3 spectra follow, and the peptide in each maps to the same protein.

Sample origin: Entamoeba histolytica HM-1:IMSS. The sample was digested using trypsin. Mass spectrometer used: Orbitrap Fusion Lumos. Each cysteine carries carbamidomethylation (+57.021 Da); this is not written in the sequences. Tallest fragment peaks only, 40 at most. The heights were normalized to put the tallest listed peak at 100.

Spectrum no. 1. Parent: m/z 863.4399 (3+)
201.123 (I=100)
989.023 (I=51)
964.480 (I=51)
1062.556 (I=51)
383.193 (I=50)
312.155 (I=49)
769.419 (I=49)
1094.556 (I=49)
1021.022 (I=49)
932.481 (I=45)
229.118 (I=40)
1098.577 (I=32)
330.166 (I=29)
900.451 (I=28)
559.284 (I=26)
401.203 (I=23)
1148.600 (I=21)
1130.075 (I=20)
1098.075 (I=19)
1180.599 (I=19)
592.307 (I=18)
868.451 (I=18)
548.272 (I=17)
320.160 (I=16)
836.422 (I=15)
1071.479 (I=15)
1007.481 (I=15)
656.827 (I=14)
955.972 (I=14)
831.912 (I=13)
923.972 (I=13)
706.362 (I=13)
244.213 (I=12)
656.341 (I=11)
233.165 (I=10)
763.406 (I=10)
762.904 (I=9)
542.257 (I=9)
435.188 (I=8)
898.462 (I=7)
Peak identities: 559.284 y5, 769.419 y7 +PI, 898.462 y8 +E, 592.307 y10++ +RE, 656.827 y11++ +E, 706.362 y12++ +V, 762.904 y13++ +L, 836.422 y14++ +M(ox), 900.451 y15++ +Q, 964.480 y16++ +Q, 1021.022 y17++ +I, 1094.556 y18++ +F, 1130.075 y19++ +A, 1180.599 y20++ +T, 229.118 b2 +DI, 330.166 b3 +T, 401.203 b4 +A, 548.272 b5 +F, 542.257 y5-NH3, 868.451 y15-CH4SO++, 932.481 y16-CH4SO++, 955.972 y16-NH3++, 989.023 y17-CH4SO++, 1062.556 y18-CH4SO++, 1098.075 y19-CH4SO++, 1148.600 y20-CH4SO++, 312.155 b3-H2O, 383.193 b4-H2O, 201.123 a2, 320.160 int TAF, 763.406 y13++ isotope, 1098.577 y19-CH4SO++ isotope
Best candidate: DITAFIQQM(ox)LVEREEPIPASER (very strong)

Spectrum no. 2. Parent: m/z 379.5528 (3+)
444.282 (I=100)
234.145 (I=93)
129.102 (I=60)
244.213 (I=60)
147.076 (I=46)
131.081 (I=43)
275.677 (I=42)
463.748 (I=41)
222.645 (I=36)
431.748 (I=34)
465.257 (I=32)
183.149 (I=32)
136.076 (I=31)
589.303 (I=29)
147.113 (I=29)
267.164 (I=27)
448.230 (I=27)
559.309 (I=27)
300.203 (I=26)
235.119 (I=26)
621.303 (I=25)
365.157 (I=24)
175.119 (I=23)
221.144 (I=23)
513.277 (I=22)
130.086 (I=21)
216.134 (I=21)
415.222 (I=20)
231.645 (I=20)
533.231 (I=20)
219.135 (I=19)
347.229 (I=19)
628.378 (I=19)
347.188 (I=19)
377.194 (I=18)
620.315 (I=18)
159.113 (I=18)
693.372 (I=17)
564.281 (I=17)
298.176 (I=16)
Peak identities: 147.113 y1 +K, 234.145 y2 +S, 347.229 y3 +I, 444.282 y4 +P, 222.645 y4++, 559.309 y5 +D, 465.257 b4, 693.372 b6 +ID, 347.188 b6++, 129.102 y1-H2O, 130.086 y1-NH3, 216.134 y2-H2O, 377.194 b3-NH3, 448.230 b4-NH3, 298.176 int PIS
Best candidate: KHQAIDPISK (very strong)

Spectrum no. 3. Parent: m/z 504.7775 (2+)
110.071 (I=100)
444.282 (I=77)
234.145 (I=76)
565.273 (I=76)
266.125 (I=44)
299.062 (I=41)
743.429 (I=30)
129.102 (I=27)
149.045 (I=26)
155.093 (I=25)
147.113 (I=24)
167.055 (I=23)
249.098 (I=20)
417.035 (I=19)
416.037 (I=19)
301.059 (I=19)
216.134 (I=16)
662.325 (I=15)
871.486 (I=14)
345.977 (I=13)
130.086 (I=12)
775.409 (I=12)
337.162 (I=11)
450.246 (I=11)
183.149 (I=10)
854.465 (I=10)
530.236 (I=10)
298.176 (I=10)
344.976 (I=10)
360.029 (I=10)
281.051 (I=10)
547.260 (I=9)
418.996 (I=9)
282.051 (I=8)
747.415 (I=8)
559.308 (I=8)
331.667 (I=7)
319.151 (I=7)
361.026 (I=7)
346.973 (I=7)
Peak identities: 147.113 y1 +K, 234.145 y2 +S, 444.282 y4 +PI, 559.308 y5 +D, 743.429 y7 +AI, 871.486 y8 +Q, 266.125 b2 +HQ, 337.162 b3 +A, 450.246 b4 +I, 565.273 b5 +D, 662.325 b6 +P, 331.667 b6++, 775.409 b7 +I, 129.102 y1-H2O, 130.086 y1-NH3, 216.134 y2-H2O, 854.465 y8-NH3, 249.098 b2-NH3, 319.151 b3-H2O, 547.260 b5-H2O, 747.415 a7, 298.176 int PIS, 110.071 imm(H)
Best candidate: HQAIDPISK (very strong)

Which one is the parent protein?
Actin-related protein 3, putative (EHI_198930, C4LWT9).

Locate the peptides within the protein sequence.
DITAFIQQMLVEREEPIPASER (196-217), KHQAIDPISK (254-263), HQAIDPISK (255-263).

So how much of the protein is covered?
That is 32 of 416 residues, so 8%.